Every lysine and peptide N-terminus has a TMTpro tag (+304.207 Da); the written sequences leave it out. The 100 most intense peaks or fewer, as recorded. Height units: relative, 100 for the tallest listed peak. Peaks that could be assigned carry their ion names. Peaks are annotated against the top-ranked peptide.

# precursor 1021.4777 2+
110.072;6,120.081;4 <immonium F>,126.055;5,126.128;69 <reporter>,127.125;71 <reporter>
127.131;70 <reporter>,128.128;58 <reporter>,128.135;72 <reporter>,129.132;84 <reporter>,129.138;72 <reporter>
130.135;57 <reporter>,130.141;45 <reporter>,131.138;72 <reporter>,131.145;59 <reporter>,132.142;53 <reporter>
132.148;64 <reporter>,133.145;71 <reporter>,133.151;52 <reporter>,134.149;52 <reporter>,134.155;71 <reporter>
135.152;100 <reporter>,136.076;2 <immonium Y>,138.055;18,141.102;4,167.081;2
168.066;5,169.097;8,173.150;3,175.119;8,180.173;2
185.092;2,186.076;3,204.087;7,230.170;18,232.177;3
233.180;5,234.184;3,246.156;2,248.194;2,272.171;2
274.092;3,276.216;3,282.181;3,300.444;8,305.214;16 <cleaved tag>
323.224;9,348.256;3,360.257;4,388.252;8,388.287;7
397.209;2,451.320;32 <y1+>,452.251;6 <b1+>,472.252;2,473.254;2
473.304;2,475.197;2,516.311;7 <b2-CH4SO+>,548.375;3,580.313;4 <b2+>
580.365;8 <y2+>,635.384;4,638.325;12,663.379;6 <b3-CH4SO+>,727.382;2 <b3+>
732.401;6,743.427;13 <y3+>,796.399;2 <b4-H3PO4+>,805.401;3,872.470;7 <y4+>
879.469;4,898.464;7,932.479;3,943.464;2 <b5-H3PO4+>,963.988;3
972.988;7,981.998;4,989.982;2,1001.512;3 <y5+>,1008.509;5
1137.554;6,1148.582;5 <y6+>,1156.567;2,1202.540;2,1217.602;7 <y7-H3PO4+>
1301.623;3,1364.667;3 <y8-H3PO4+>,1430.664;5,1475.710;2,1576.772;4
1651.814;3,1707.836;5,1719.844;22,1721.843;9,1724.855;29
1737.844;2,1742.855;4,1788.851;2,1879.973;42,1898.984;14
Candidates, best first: {"M(+15.99)QFS(+79.97)FEEYEK": 0.99}
Bond coverage: 9 of 9; Protein: IQ motif and SEC7 domain-containing protein 2 (IQSEC2, Q5JU85); Residues: 390-399; Species: Homo sapiens; Measured neutral mass: 2040.941 Da; Order not shown by the fragments: none

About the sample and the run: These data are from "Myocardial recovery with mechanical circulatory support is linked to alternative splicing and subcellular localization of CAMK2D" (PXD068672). In terms of species, the sample is from Homo sapiens. Sample details: material: left ventricular myocardium. The digesting enzyme was trypsin. The instrument was Q Exactive HF-X. Fragment m/z values are singly charged equivalents where a charge could be assigned, and as recorded otherwise.